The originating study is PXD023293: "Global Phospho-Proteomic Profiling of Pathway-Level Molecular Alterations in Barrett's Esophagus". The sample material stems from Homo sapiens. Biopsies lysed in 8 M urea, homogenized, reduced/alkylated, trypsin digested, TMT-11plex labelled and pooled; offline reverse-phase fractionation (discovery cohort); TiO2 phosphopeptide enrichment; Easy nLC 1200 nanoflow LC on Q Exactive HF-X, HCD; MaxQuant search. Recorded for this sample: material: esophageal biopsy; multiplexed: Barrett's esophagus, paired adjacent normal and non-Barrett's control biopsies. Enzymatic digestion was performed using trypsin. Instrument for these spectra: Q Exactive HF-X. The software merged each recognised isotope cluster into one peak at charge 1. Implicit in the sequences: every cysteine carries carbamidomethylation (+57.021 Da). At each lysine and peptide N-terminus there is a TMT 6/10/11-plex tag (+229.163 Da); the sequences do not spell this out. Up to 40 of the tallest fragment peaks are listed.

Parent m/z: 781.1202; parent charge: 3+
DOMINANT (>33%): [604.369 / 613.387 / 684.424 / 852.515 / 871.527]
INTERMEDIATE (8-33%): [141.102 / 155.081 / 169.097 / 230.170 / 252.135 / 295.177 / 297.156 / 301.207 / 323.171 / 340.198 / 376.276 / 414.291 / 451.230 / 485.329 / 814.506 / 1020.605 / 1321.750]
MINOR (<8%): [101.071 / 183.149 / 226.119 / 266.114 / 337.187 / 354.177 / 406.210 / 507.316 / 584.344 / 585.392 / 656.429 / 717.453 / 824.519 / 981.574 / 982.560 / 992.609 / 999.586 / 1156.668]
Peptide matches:
* ALAQAPAPAPGPAQGPLPMK | 99%
Modifications: only the fixed ones
Elemental formula: C101[13C]8H179N25[15N]2O27S
Mass error: -0.2 ppm
Cleavages seen: 15 of 19
Precursor neutral mass: 2340.339 Da
Peak identities:
y1: 376.28
y2: 507.32
y3: 604.37
y4: 717.45
y5: 814.51
y6: 871.53
y7: 999.59
y9++: 584.34
y11: 1321.75
b1: 301.21
b2: 414.29
b3: 485.33
b4: 613.39
b5: 684.42
b7: 852.52
b9: 1020.61
y7-NH3: 982.56
b11-H2O: 1156.67
a4: 585.39
a5: 656.43
a7: 824.52
a9: 992.61
int AP-CO: 141.10
int PG: 155.08
int AP: 169.10
int APG: 226.12
int PGP: 252.14
int QAP: 297.16
int PAPG: 323.17
int APAP: 337.19
int GPAQ: 354.18
int PGPAQ: 451.23
imm. Q: 101.07
cleaved tag: 230.17